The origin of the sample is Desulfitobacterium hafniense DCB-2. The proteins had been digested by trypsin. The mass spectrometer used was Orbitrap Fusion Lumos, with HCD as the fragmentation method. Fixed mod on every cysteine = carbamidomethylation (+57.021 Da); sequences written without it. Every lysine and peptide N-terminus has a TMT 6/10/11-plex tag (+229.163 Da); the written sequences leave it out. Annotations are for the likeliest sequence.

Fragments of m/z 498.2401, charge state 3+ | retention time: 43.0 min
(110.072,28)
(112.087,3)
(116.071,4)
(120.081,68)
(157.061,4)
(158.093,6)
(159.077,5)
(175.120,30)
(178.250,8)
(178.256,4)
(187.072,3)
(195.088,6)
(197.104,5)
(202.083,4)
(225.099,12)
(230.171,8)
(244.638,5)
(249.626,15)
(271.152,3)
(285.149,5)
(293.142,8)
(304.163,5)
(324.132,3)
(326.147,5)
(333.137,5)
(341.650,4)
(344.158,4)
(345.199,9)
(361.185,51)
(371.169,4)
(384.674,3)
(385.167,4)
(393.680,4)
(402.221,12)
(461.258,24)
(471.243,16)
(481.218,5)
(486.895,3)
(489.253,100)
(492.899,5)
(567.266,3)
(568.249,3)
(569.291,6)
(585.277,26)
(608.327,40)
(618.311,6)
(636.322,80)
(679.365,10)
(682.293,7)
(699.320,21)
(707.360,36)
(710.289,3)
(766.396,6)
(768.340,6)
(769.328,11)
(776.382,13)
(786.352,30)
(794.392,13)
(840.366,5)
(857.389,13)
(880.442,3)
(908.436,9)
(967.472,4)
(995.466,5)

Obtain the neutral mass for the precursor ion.
Applying (m/z − 1.00728) × 3 yields 1491.698 Da.

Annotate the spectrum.
y1 +R at 175.120, y2 +E at 304.163, y3 +G at 361.185, y4 2+ +H at 249.626, y5 +S at 585.277, y5 2+ at 293.142, y6 +N at 699.320, y7 +S at 786.352, y7 2+ at 393.680, y8 +A at 857.389, b1 +D at 345.199, b2 +G at 402.221, b3 +S at 489.253, b4 +F at 636.322, b5 +A at 707.360, b6 +S at 794.392, b7 +N at 908.436, b8 +S at 995.466, y1-NH3 at 158.093, y3-NH3 at 344.158, y4-NH3 at 481.218, y5-H2O at 567.266, y5-NH3 at 568.249, y6-NH3 at 682.293, y6-NH3 2+ at 341.650, y7-H2O at 768.340, y7-NH3 at 769.328, y7-H2O 2+ at 384.674, y7-NH3 2+ at 385.167, y8-NH3 at 840.366, b3-H2O at 471.243, b4-H2O at 618.311, b6-H2O at 776.382, a3 at 461.258, a4 at 608.327, a5 at 679.365, a6 at 766.396, a7 at 880.442, a8 at 967.472, AS internal at 159.077, GE internal at 187.072, HG internal at 195.088, SH-CO internal at 197.104, SN internal at 202.083, SH internal at 225.099, HGE internal at 324.132, imm(H) at 110.072, imm(R-NH3) at 112.087, imm(F) at 120.081, intact tag at 230.171

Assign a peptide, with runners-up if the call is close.
1) DGSFASNSHGER | almost certain

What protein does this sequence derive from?
Transcriptional regulator, XRE family (Dhaf_0945, B8FYC1), residues 116 to 127.